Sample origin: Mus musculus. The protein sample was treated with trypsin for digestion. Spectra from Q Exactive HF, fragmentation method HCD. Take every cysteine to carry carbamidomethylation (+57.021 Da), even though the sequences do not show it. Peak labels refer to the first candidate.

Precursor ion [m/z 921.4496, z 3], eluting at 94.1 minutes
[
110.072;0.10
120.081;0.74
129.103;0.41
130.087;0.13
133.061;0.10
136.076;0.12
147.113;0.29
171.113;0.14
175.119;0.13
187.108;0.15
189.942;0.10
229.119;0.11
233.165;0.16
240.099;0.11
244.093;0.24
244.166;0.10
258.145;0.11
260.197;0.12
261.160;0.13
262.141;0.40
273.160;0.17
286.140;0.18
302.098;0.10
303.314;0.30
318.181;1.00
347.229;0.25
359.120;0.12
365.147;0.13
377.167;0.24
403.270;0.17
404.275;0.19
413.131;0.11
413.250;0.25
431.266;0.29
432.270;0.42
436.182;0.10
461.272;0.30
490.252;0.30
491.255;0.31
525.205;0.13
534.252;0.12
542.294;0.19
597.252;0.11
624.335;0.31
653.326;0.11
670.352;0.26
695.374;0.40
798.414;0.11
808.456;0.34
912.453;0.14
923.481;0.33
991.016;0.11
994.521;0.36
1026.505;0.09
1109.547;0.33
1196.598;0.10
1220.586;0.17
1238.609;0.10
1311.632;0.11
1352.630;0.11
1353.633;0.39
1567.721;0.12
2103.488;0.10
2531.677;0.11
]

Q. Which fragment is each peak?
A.
m/z 147.113: y1
m/z 260.197: y2
m/z 347.229: y3
m/z 461.272: y4
m/z 624.335: y5
m/z 695.374: y6
m/z 808.456: y7
m/z 923.481: y8
m/z 994.521: y9
m/z 1109.547: y10
m/z 1352.630: y12
m/z 413.250: b4
m/z 542.294: b5
m/z 670.352: b6
m/z 798.414: b7
m/z 912.453: b8
m/z 1026.505: b9
m/z 1196.598: b11
m/z 1311.632: b12
m/z 129.103: y1-H2O
m/z 130.087: y1-NH3
m/z 1220.586: y11-NH3
m/z 653.326: b6-NH3
m/z 286.140: int. GLD
m/z 302.098: int. DAD
m/z 359.120: int. DQD
m/z 365.147: int. YNS
m/z 436.182: int. AYNS
m/z 136.076: immonium Y

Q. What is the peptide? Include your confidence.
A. KGQVEQQNNGLDVDQDADIAYNSLK (prob. 99%)

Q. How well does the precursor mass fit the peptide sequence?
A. theoretical_mz=921.4458; error=+4.2 ppm.

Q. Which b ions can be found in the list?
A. b4, b5, b6, b7, b8, b9, b11 and b12.

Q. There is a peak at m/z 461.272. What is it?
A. m/z 461.272 = y4; the last 4 residues (NSLK), charge 1+.